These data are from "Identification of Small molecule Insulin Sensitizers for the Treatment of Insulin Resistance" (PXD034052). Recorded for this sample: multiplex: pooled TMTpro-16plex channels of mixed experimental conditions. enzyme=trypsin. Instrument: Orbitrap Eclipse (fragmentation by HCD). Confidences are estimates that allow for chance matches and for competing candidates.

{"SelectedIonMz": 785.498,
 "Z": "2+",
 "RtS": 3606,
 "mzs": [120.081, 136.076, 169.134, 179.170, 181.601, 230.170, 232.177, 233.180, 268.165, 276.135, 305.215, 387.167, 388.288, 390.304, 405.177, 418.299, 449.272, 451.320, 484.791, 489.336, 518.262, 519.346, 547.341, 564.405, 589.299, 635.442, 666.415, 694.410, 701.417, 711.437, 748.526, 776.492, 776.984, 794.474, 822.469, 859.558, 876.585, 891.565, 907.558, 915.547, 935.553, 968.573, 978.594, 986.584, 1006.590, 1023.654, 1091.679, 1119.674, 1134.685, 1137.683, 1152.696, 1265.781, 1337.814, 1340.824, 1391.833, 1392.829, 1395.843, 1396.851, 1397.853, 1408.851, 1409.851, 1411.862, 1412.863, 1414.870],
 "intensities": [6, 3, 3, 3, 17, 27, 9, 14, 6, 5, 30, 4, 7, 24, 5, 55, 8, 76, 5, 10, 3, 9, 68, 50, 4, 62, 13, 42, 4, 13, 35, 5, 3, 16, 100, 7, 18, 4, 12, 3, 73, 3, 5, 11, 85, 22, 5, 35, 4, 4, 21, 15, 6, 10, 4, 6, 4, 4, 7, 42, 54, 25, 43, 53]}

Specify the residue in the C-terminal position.
Lysine (K).

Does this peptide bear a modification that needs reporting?
Yes. The peptide carries the following: a TMTpro tag on the N-terminus and a TMTpro tag on K8.

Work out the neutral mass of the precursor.
From (m/z − 1.00728) × 2 we get 1568.981 Da.

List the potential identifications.
[TMTpro]-LEFQLALK[TMTpro]
Reliability: secure, 99%
Other possibilities: n/a

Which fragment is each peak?
immonium F = 120.081; internal-FQ = 276.135; whole tag = 305.215; internal-EFQ-H2O = 387.167; a1 = 390.304; internal-EFQ = 405.177; b1 = 418.299; y1 = 451.320; internal-EFQL = 518.262; a2 = 519.346; b2 = 547.341; y2 = 564.405; y3 = 635.442; a3 = 666.415; b3 = 694.410; y4 = 748.526; parent-H2O^2 = 776.492; parent-NH3^2 = 776.984; a4 = 794.474; b4 = 822.469; y5-NH3 = 859.558; y5 = 876.585; a5 = 907.558; b5 = 935.553; a6 = 978.594; b6 = 1006.590; y6 = 1023.654; a7 = 1091.679; b7 = 1119.674; y7-H2O = 1134.685; y7 = 1152.696

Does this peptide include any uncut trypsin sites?
No, none.

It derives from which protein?
Stress-induced-phosphoprotein 1 (Stip1, Q60864), residues 408 to 415.

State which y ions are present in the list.
y1, y2, y3, y4, y5, y6 and y7.